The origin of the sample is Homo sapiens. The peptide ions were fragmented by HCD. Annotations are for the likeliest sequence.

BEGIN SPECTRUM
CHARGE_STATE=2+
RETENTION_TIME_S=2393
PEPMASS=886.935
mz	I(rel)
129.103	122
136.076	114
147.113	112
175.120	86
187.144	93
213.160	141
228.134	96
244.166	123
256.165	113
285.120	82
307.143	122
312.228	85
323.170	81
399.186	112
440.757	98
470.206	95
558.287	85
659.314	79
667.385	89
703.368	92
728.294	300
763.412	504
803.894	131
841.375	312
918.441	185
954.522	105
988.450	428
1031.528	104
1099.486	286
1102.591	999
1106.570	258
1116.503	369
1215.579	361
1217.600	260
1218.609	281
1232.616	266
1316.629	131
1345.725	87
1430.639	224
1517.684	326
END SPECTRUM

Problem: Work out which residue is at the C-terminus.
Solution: It is lysine (K).

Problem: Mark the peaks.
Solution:
147.113  y1 +K
307.143  y2 +C(+57.02)
470.206  y3 +Y
728.294  y5 +EE
841.375  y6 +L
988.450  y7 +F
1116.503  y8 +Q
1215.579  y9 +V
1316.629  y10 +T
1517.684  y12 +SN
256.165  b3 +AAI
558.287  b6 +SNT
129.103  y1-H2O
1099.486  y8-NH3
228.134  internal VQ
136.076  imm(Y)

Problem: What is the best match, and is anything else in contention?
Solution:
* AAISNTVQFLEEYC(+57.02)K (confidence 0.90)

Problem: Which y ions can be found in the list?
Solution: y1, y2, y3, y5, y6, y7, y8, y9, y10 and y12.

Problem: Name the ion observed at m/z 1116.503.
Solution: The signal at m/z 1116.503 corresponds to y8, namely the last 8 residues (QFLEEYCK), charge 1+.

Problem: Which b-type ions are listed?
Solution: b3 and b6.

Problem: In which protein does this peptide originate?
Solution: Tripartite motif-containing protein 16-like protein (TRIM16L, Q309B1), residues 57 to 71; the same sequence is also encoded elsewhere (other genes: 1).